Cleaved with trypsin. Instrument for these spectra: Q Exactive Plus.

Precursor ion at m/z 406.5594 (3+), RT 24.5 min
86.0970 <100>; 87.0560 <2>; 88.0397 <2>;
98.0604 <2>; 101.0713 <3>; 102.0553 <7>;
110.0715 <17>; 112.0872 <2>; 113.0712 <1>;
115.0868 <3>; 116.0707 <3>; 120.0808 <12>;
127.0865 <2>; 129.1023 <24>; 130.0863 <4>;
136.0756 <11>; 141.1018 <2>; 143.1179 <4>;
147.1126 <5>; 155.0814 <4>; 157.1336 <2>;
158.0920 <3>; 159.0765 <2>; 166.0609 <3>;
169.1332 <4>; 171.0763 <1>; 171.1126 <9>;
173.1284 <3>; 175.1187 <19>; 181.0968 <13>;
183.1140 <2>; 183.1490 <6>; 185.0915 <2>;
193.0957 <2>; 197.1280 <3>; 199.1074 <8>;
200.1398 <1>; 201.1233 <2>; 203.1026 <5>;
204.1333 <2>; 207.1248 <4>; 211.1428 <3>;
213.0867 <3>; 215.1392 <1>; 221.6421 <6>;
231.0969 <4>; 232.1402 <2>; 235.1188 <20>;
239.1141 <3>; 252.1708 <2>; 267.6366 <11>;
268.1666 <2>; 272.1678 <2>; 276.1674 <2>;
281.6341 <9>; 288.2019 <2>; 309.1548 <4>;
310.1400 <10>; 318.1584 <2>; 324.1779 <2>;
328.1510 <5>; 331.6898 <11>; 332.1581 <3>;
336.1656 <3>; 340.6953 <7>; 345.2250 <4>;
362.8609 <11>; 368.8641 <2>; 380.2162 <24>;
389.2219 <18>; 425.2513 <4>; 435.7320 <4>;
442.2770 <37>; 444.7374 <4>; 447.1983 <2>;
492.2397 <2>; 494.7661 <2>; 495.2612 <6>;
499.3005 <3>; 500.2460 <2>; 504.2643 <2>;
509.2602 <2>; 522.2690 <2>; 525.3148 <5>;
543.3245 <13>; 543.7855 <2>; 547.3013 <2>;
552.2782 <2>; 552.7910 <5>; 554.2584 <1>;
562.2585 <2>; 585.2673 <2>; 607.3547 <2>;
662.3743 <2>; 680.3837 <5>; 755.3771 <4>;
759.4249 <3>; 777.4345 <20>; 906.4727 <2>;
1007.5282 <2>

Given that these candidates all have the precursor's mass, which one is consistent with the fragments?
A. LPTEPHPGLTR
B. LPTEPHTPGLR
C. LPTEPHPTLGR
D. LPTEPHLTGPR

Answer: B (LPTEPHTPGLR). Per candidate, the matched b and y ions number 13 for A, 16 for B, 14 for C and 12 for D.

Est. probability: 0.99
Peak annotations: 86.0970 imm L/I, 442.2770 y4, 380.2162 y7-H2O^2, 235.1188 int(PH), 777.4345 y7, 175.1187 y1, 389.2219 y7^2, 110.0715 imm H, 543.3245 y5, 181.0968 int(PT-H2O), 331.6898 y6-H2O^2, 310.1400 int(PTE-H2O), 171.1126 int(GL), 199.1074 int(PT), 102.0553 imm E, 340.6953 y6^2, 183.1490 a2, 495.2612 y9-H2O^2, 221.6421 y4^2, 680.3837 y6, 525.3148 y5-H2O, 328.1510 int(PTE), 203.1026 int(TE-CO), 552.7910 y10^2, 143.1179 int(GL-CO), 155.0814 int(PG), 231.0969 int(TE), 425.2513 y4-NH3, 345.2250 y3, 444.7374 y8-H2O^2, 207.1248 int(PH-CO), 158.0920 y1-NH3, 759.4249 y7-H2O, 239.1141 int(HT), 211.1428 b2, 336.1656 int(PHT), 213.0867 int(TE-H2O), 112.0872 imm R-NH3, 504.2643 y9^2, 1007.5282 y9, 318.1584 int(PHT-H2O), 127.0865 int(PG-CO), 906.4727 y8, 662.3743 y6-H2O, 268.1666 int(PGL), 562.2585 int(PTEPH), 543.7855 y10-H2O^2, 368.8641 y10^3, 288.2019 y2, 272.1678 y5^2